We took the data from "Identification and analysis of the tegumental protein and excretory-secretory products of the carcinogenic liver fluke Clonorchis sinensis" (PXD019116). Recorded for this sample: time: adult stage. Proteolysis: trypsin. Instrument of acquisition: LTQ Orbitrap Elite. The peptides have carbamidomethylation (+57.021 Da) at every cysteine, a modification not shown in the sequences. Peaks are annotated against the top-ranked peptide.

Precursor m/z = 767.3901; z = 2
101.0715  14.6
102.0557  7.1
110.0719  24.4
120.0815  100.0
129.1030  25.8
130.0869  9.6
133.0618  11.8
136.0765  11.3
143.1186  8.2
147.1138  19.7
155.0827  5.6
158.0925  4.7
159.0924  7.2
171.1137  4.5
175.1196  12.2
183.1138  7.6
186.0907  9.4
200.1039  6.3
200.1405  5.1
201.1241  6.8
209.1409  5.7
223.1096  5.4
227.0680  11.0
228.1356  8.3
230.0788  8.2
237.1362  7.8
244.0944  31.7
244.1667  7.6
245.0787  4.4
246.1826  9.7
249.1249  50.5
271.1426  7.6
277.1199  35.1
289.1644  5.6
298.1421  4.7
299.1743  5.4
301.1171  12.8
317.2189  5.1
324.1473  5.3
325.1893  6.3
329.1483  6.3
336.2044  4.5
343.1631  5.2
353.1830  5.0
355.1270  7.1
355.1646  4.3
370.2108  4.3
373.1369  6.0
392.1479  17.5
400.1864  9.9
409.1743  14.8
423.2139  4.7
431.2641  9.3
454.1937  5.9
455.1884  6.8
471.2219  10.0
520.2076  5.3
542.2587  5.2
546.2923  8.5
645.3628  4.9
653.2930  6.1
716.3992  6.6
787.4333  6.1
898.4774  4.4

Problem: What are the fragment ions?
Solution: 147.1138 -> y1, 246.1826 -> y2, 317.2189 -> y3, 431.2641 -> y4, 546.2923 -> y5, 645.3628 -> y6, 716.3992 -> y7, 787.4333 -> y8, 277.1199 -> b2, 392.1479 -> b3, 520.2076 -> b4, 129.1030 -> y1-H2O, 130.0869 -> y1-NH3, 898.4774 -> y9-NH3, 249.1249 -> a2, 143.1186 -> AV-CO internal, 171.1137 -> AV internal, 200.1039 -> QA internal, 200.1405 -> QV-CO internal, 227.0680 -> ED-H2O internal, 228.1356 -> QV internal, 230.0788 -> DN internal, 244.0944 -> DQ internal, 245.0787 -> ED internal, 271.1426 -> QAA internal, 299.1743 -> VQA internal, 301.1171 -> DNA internal, 329.1483 -> VDN internal, 343.1631 -> DQV internal, 355.1270 -> EDQ-H2O internal, 370.2108 -> VQAA internal, 373.1369 -> EDQ internal, 400.1864 -> AVDN internal, 471.2219 -> DQVQ internal, 101.0715 -> immonium Q, 102.0557 -> immonium E, 120.0815 -> immonium F

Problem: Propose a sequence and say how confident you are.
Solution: FEDQVQAAVDNAVK (confidence 0.99)

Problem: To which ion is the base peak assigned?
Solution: m/z 120.0815 is immonium F: the immonium ion of phenylalanine.